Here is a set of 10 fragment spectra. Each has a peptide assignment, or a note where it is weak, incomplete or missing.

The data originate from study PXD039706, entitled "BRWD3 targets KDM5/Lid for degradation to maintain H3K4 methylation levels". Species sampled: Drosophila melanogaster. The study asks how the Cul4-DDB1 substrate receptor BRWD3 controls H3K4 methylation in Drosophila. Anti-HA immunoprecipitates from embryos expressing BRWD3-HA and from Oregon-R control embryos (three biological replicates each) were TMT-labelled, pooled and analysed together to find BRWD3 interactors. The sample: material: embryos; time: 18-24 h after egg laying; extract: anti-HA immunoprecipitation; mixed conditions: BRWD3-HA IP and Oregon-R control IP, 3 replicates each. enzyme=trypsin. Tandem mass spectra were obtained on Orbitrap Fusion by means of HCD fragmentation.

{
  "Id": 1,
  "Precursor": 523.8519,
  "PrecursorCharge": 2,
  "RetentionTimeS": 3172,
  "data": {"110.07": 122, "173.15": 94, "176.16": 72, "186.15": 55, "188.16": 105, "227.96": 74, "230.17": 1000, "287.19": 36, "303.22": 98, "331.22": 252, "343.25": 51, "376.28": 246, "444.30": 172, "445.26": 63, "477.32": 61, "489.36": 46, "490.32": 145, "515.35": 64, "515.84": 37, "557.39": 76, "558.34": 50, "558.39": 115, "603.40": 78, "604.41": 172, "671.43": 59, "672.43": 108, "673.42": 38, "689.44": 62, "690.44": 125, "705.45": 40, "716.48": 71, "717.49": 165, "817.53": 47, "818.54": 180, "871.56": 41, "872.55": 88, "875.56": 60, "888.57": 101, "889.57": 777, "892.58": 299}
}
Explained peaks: 230.17 is whole tag | 343.25 is b1 | 444.30 is y4 | 490.32 is b2 | 557.39 is y5 | 603.40 is b3
Best candidate: [TMT6plex]-LFLGLVR
Confidence in the match: 0.25
Other possibilities: none
Neutral mass: 1045.689 Da

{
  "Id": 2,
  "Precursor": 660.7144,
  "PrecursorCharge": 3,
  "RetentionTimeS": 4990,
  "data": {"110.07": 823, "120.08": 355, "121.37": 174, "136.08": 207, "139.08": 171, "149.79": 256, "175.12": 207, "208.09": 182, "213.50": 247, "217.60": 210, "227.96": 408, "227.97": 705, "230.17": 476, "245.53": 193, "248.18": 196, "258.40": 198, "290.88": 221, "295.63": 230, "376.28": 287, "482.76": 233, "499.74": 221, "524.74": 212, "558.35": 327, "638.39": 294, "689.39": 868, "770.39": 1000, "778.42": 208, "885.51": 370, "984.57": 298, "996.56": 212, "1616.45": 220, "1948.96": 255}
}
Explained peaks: 110.07 is imm H | 120.08 is imm F | 175.12 is y1 | 230.17 is whole tag | 558.35 is b3 | 689.39 is b4 | 770.39 is y6 | 885.51 is b6 | 984.57 is b7 | 996.56 is y8
Best candidate: [TMT6plex]-ISQMPVVLIPVHFDR
Confidence in the match: 0.90
Other possibilities: none
Taxon: Drosophila melanogaster
Neutral mass: 1979.121 Da

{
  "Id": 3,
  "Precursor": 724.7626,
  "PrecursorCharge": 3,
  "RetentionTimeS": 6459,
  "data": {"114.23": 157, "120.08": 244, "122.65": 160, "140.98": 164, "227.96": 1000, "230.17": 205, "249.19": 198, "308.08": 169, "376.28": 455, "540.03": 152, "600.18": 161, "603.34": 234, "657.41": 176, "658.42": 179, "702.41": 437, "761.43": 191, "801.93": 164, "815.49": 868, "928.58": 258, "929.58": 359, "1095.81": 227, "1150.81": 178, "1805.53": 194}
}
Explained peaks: 230.17 is whole tag | 376.28 is y1 | 603.34 is b3 | 702.41 is b4 | 761.43 is y4 | 815.49 is b5 | 928.58 is b6
Best candidate: [TMT6plex]-MELVLLLQELQQEK[TMT6plex]
Confidence in the match: 0.90
Other possibilities: none
Taxon: Drosophila melanogaster
Neutral mass: 2171.266 Da

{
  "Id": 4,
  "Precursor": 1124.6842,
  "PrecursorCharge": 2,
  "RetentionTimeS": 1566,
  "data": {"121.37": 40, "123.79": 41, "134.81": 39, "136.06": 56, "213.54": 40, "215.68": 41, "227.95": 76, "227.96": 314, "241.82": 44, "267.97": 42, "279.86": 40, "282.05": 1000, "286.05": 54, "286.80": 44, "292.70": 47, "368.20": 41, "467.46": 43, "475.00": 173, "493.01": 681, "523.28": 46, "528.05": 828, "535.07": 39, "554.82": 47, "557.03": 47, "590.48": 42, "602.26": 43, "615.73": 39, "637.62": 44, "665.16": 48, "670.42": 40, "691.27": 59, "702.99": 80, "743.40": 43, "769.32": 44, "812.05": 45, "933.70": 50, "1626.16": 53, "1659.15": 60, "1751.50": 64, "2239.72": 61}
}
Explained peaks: -
Best candidate: unidentified
Neutral mass: 2247.354 Da

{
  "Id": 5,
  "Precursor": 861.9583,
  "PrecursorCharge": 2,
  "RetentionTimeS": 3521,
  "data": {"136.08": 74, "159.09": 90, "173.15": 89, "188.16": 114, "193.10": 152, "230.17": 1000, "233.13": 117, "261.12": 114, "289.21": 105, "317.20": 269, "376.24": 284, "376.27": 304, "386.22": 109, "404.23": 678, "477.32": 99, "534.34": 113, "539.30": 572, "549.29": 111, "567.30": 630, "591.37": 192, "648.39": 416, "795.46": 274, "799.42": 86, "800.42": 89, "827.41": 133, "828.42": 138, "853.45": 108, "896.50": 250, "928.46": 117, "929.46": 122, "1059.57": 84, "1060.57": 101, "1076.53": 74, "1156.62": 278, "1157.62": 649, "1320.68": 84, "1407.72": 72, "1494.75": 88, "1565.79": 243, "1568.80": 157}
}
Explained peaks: -
Best candidate: no confident match
Neutral mass: 1721.902 Da

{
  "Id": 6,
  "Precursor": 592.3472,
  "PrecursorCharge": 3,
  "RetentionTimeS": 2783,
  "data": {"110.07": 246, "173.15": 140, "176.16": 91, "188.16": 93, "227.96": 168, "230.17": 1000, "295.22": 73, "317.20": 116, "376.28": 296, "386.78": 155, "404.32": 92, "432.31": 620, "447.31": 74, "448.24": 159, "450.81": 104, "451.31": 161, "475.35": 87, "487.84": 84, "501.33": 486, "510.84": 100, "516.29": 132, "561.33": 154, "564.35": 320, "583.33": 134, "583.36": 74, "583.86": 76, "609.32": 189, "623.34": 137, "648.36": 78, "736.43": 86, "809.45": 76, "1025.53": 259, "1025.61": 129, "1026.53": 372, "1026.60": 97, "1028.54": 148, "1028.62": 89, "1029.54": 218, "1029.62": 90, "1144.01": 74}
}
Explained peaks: -
Best candidate: unidentified
Neutral mass: 1774.020 Da

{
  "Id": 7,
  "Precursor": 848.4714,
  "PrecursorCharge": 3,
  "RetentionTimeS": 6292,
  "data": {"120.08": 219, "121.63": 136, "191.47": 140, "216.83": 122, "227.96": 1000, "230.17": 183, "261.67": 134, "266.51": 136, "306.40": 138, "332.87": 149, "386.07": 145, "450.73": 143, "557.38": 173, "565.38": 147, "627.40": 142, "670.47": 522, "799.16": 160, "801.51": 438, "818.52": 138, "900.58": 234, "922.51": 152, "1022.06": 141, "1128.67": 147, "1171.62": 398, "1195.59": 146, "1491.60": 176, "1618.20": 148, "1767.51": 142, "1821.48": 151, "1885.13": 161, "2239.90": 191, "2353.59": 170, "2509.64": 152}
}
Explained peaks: 230.17 is whole tag | 557.38 is b3 | 670.47 is b4 | 801.51 is b5 | 900.58 is b6 | 1171.62 is y10
Best candidate: [TMT6plex]-TLLLMVIETEPNNSLLMQVR
Confidence in the match: 0.85
Other possibilities: none
Taxon: Drosophila melanogaster
Neutral mass: 2542.392 Da

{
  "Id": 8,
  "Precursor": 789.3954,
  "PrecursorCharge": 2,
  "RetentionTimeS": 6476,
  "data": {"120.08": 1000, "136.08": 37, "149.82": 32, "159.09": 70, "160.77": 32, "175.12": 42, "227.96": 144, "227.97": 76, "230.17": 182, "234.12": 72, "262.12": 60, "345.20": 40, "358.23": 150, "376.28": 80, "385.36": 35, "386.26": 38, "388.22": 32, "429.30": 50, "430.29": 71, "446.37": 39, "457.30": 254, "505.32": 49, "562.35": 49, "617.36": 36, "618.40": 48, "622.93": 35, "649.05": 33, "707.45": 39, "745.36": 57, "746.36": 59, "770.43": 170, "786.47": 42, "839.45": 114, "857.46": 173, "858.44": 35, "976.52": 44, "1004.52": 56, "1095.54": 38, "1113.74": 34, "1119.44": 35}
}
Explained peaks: -
Best candidate: none found
Neutral mass: 1576.776 Da

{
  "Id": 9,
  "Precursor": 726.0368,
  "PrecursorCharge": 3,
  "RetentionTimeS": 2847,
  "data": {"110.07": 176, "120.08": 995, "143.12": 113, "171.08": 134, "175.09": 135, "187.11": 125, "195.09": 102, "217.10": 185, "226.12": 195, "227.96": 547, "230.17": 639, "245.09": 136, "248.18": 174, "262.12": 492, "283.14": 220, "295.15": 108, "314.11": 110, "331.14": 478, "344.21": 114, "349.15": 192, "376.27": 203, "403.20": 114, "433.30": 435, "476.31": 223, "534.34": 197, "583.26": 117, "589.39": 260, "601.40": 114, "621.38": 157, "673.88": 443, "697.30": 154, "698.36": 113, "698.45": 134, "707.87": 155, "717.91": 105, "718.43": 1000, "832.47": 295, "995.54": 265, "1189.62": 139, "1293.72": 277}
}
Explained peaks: -
Best candidate: not identified
Neutral mass: 2175.089 Da

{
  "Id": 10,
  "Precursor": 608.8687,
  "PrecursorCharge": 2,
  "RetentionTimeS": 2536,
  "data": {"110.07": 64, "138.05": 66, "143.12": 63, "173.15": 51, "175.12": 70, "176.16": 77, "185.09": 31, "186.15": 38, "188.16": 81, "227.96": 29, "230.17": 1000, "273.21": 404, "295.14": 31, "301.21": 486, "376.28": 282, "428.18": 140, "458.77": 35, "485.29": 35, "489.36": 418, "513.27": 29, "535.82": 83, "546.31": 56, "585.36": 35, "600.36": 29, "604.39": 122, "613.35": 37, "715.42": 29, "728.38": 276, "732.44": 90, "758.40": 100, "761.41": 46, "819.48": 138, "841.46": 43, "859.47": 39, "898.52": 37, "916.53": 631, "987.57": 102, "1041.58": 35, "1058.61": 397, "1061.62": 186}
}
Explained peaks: 185.09 is internal PS | 230.17 is whole tag | 273.21 is a1 | 301.21 is b1 | 376.28 is y1 | 458.77 is y6 2+ | 485.29 is b3 | 585.36 is a4 | 600.36 is precursor-NH3 2+ | 604.39 is y3 | 613.35 is b4 | 715.42 is y4-NH3 | 732.44 is y4 | 819.48 is y5 | 841.46 is b6 | 898.52 is y6-H2O | 916.53 is y6
Best candidate: [TMT6plex]-APSQVEK[TMT6plex]
Confidence in the match: 0.20
Other possibilities: [TMT6plex]-APSVQEK[TMT6plex] - 0.10
Neutral mass: 1215.723 Da